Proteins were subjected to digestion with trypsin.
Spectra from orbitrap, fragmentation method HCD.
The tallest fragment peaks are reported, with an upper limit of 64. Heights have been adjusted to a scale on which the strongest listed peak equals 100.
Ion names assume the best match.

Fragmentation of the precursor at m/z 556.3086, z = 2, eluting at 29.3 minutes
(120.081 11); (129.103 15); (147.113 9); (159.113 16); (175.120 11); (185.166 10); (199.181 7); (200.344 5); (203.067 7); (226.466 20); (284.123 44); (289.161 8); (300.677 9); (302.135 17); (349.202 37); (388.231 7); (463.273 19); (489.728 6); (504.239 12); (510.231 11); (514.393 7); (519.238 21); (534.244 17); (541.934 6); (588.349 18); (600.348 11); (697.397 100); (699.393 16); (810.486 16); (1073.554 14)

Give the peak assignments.
  175.120 y1+
  203.067 b2+
  284.123 b3-H2O+
  300.677 y6++
  302.135 b3+
  349.202 y7++
  600.348 y6+
  697.397 y7+
  810.486 y8+

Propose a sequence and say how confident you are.
DSVLPPAVSAR (high, 99%)

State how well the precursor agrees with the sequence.
Expected m/z 556.3089; deviation -0.6 ppm.

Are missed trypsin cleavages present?
Missed sites: 0.